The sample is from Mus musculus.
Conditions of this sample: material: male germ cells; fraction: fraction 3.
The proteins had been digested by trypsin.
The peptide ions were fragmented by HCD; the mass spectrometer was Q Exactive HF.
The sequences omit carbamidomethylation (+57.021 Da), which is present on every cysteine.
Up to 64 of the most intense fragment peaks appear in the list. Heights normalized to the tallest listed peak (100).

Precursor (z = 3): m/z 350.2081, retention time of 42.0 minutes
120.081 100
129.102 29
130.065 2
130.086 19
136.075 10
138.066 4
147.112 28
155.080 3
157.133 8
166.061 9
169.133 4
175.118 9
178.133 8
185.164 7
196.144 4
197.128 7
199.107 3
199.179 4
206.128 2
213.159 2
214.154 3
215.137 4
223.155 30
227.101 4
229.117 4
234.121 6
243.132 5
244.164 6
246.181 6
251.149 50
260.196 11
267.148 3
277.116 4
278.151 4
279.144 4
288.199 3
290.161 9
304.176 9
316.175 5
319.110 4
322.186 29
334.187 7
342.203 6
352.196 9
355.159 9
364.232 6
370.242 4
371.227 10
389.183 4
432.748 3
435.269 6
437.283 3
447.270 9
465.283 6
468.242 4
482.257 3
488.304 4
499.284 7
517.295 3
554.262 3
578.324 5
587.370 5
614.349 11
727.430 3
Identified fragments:
b3 322.186
y1-18 129.102
y1 147.112
y1-17 130.086
y5 614.349
y2 260.196
y3-17 371.227
b3-18 304.176
PEQ internal 355.159
a2 157.133
y4-18 499.284
b4 435.269
IHL internal 364.232
LPEQ internal 468.242
y3-18 370.242
y6 727.430
y4 517.295
y7(2+) 432.748
Candidate: AIHLPEQLK (99%)
Monoisotopic mass: 1047.6077 Da
Precursor error: -5.0 ppm
Share of listed intensity explained: 34%
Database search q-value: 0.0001
Protein match: Testis-expressed protein 10 (Tex10, Q3URQ0)
Location: 37-45
Measured neutral mass: 1047.602 Da
Residues whose order the peaks leave open: A1-I2, E6-Q7